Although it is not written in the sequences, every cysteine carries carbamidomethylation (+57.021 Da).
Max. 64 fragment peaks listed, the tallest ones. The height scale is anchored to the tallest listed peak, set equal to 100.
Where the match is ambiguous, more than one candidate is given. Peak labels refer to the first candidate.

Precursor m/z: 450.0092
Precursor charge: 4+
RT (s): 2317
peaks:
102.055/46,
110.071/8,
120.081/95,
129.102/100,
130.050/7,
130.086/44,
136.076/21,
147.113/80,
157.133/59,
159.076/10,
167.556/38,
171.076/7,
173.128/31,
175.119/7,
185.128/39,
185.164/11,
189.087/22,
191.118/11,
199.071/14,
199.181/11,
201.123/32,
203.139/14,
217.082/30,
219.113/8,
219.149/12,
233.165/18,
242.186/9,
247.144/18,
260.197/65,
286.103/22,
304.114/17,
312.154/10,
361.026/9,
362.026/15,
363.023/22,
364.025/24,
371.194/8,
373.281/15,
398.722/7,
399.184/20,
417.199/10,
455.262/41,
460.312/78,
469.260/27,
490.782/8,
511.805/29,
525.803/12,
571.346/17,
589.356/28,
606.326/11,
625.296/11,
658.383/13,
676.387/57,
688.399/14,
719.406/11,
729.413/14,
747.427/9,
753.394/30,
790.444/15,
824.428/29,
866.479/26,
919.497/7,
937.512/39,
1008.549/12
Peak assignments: E immonium = 102.06, F immonium = 120.08, y(1)-H2O = 129.10, y(1)-NH3 = 130.09, Y immonium = 136.08, y(1) = 147.11, a(2) = 157.13, int(AS) = 159.08, int(SL-CO) = 173.13, b(2) = 185.13, int(SE-CO) = 189.09, int(AF-CO) = 191.12, int(SE-H2O) = 199.07, int(SL) = 201.12, int(SE) = 217.08, int(AF) = 219.11, y(2)-H2O = 242.19, y(2) = 260.20, int(SES-H2O) = 286.10, int(SES) = 304.11, y(3) = 373.28, int(SESL) = 417.20, y(4) = 460.31, b(8)++ = 469.26, b(9)++ = 525.80, y(5)-H2O = 571.35, y(5) = 589.36, y(6)-H2O = 658.38, y(6) = 676.39, b(6) = 719.41, y(7)-H2O = 729.41, y(7) = 747.43, b(7) = 790.44, b(8)-H2O = 919.50, b(8) = 937.51
Ranked matches:
#1 LAKKYDAFLASESLIK (secure)
Mods: none
Chemical formula: C84H137N19O24
Calculated mass: 1796.0084 Da
Precursor mass error: -0.4 ppm
Matched intensity: 70%
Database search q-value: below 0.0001
Protein's organism: Homo sapiens
Neutral mass: 1796.008 Da
Stretches of unproven order: L1-A2, K3-D6

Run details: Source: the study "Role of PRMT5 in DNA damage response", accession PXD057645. The sample comes from Homo sapiens. Proteolysis was carried out with trypsin. Measured on Orbitrap Exploris 240 (HCD).